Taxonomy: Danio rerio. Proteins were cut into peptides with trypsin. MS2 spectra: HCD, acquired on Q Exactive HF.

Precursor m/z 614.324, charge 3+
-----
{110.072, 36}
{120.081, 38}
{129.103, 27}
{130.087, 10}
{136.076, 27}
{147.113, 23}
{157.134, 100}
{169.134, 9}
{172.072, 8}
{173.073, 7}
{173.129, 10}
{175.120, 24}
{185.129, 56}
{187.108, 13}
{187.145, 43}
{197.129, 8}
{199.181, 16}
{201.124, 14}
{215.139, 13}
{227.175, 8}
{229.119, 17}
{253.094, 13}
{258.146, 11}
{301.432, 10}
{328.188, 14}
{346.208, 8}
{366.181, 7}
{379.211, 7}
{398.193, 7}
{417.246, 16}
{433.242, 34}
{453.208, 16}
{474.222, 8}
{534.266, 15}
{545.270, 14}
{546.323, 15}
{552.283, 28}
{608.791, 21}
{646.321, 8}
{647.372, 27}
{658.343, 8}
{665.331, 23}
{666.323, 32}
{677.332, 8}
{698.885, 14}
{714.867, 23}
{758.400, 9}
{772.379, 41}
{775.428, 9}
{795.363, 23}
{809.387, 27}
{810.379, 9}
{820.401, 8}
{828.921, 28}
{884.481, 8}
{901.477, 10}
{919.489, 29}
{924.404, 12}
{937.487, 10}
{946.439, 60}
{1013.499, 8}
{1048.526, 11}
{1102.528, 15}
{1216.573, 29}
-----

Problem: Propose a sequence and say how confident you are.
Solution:
1. AIIDVINGVHYNDIER	confident

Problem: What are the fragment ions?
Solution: 110.07 imm(H) | 136.08 imm(Y) | 157.13 a2 | 172.07 int NG | 175.12 y1 | 185.13 b2 | 199.18 int II-CO | 201.12 int ID-CO | 227.18 int II | 229.12 int ID | 328.19 int IDV | 417.25 y3 | 608.79 y10^2 | 646.32 y5 | 665.33 y11^2 | 714.87 y12^2 | 772.38 y13^2 | 809.39 y6 | 820.40 y14-NH3^2 | 828.92 y14^2 | 946.44 y7 | 1102.53 y9 | 1216.57 y10
Further peaks fit a co-eluting peptide: HDLSVNEEGSQTISAQK/3 at m/z 614.97, with 147.11 y1 | 253.09 b2 | 346.21 y3 | 366.18 b3 | 433.24 y4 | 453.21 b4 | 546.32 y5 | 552.28 b5 | 647.37 y6 | 666.32 b6 | 775.43 y7 | 795.36 b7 | 919.49 y9 | 924.40 b8 | 1048.53 y10